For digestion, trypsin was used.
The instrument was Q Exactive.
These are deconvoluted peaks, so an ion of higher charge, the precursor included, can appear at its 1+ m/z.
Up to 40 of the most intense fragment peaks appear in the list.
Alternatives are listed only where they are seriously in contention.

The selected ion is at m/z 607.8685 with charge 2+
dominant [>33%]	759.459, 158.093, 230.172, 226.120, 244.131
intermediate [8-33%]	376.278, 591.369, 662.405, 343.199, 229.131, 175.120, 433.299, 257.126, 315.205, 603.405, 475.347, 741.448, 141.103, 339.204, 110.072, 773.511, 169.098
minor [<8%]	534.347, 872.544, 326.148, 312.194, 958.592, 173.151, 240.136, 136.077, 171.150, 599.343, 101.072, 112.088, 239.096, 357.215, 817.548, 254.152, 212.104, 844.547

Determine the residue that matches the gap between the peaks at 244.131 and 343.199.
Taking the difference yields 99.068, in agreement with valine (V), residue mass 99.068.

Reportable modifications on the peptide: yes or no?
Yes. To report: a TMT 6/10/11-plex tag on K11.

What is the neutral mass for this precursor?
1213.722 Da, where the mass equals 2 times (m/z − 1.00728).

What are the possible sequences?
GSVVLPAGTGK[+229.1629] (confidence 0.99)

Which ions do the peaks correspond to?
759.459 is y6; 230.172 is whole tag; 226.120 is b3-H2O; 244.131 is b3; 376.278 is y1; 591.369 is y4; 662.405 is y5; 343.199 is b4; 433.299 is y2; 315.205 is a4; 741.448 is y6-H2O; 141.103 is int. PA-CO; 339.204 is int. LPAG; 169.098 is int. PA; 534.347 is y3; 872.544 is y7

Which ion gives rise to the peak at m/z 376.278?
m/z 376.278 represents y1, namely the last residue (K), charge 1+.